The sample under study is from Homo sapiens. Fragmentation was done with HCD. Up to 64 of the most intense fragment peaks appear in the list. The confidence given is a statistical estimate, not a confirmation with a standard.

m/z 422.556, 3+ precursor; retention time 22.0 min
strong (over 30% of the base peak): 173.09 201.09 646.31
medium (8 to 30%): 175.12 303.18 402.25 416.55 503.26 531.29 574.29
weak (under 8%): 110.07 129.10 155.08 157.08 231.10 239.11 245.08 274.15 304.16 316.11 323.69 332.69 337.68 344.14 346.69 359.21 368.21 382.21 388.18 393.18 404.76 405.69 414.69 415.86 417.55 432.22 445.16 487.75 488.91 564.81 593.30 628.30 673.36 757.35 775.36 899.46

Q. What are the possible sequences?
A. KYKAEDEVQR (confidence 90%)

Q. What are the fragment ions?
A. y1 = 175.12, y2 = 303.18, y3 = 402.25, y4 = 531.29, y5 = 646.31, y6 = 775.36, y6(2+) = 388.18, y8(2+) = 487.75, y5-H2O = 628.30, y6-H2O = 757.35, y7-H2O(2+) = 414.69, b2-H2O = 274.15, prec-H2O(3+) = 416.55, int AE-CO = 173.09, int AE = 201.09, int ED = 245.08, int AED = 316.11, int DEV = 344.14, int AEDE = 445.16

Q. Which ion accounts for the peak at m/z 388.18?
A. Ion y6(2+) is the peak at m/z 388.18: the last 6 residues (EDEVQR), charge 2+.